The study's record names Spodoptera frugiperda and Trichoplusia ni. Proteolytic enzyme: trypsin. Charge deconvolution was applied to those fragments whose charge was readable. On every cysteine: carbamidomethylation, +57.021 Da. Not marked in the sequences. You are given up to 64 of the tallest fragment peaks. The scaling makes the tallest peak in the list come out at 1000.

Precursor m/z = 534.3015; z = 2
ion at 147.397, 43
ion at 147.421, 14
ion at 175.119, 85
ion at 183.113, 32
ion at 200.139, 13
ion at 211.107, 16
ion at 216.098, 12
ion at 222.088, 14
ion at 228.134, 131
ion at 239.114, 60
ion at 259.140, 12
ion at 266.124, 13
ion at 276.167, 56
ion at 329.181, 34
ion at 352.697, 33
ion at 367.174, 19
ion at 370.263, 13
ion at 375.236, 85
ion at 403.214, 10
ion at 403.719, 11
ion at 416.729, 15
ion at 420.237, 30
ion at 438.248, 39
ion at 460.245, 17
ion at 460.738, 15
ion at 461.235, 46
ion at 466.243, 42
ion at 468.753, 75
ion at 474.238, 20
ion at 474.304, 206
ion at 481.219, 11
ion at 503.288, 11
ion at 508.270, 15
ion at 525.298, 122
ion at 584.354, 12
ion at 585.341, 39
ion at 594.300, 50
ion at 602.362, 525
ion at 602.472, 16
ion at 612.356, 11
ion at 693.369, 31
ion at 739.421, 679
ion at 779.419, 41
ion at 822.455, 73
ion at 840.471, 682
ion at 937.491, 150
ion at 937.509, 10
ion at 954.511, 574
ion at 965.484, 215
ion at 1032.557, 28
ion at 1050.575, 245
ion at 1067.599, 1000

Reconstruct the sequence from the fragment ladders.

The 2+ precursor ion, m/z 534.3015, has neutral mass 1066.588 Da.

y series, reading in from the C-terminus, initial value water plus a proton (19.018):
y1 175.119: +156.101 = R
y2 276.167: +101.048 = T
y3 375.236: +99.069 = V
y4 474.304: +99.068 = V
y5 602.362: +128.058 = Q
y6 739.421: +137.059 = H
y7 840.471: +101.050 = T
y8 954.511: +114.040 = N
Whole peptide (MH+) minus the last y ion: 113.08 = L/I

b fragments, read from the N-terminus, starting with one proton (1.007):
b2 228.134: +227.127 = a gap, perhaps A + R, or L/I + N, or Q + V
b3 329.181: +101.047 = T
b4 466.243: +137.062 = H
b5 594.300: +128.057 = Q
b6 693.369: +99.069 = V
Delta (MH+ - H2O - last b): 356.22 = a gap of unknown composition

The sequence assigned to this spectrum is INTHQVVTR, and its computed mass is 1066.588 Da. The mass differences alone cannot distinguish L from I.

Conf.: 0.99
What each peak is: 175.12 is y1, 276.17 is y2, 375.24 is y3, 474.30 is y4, 602.36 is y5, 739.42 is y6, 840.47 is y7, 954.51 is y8, 228.13 is b2, 329.18 is b3, 466.24 is b4, 594.30 is b5, 693.37 is b6, 259.14 is y2-NH3, 584.35 is y5-H2O, 585.34 is y5-NH3, 822.46 is y7-H2O, 937.49 is y8-NH3, 468.75 is y8-H2O++, 211.11 is b2-NH3, 200.14 is a2, 438.25 is a4, 525.30 is p-H2O++, 1067.60 is p, 216.10 is int. NT, 239.11 is int. TH, 266.12 is int. HQ, 367.17 is int. THQ, 481.22 is int. NTHQ